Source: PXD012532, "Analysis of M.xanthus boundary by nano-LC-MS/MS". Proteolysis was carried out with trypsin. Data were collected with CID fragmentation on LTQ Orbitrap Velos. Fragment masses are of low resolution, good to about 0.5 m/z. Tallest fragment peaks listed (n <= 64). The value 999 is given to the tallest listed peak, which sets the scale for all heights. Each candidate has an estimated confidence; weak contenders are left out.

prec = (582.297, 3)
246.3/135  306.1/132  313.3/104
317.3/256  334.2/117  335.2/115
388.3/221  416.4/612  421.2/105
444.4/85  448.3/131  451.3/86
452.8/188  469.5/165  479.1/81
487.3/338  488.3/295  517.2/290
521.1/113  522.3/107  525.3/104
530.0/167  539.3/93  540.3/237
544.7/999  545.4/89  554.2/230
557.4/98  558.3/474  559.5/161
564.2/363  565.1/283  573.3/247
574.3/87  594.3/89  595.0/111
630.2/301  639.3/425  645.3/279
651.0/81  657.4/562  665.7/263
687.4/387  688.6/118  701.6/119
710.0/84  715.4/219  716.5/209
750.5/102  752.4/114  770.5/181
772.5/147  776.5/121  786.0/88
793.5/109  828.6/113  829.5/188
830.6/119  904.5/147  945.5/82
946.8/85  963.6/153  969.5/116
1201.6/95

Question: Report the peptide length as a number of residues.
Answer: It has 16 residues.

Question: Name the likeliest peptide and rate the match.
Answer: EDVTLVLAQMQEAAAR, probability 0.90

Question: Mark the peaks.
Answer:
246.3: y2
317.3: y3
388.3: y4
421.2: b8++
452.8: y8++
517.2: y5
540.3: b5-H2O
544.7: y10++
558.3: b5
559.5: b5 M+1
594.3: y11++
639.3: b6-H2O
645.3: y6
651.0: y12++
657.4: b6
701.6: y13++
750.5: b14++
752.4: b7-H2O
770.5: b7
776.5: y7
786.0: b15++
904.5: y8
969.5: b9

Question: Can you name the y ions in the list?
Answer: y2, y3, y4, y5, y6, y7, y8, y10, y11, y12 and y13.

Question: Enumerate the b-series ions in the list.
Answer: b5, b6, b7, b8, b9, b14 and b15.

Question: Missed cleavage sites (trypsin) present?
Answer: None were missed.

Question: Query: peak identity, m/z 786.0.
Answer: Identity of m/z 786.0: b15++ - the first 15 residues (EDVTLVLAQMQEAAA), charge 2+.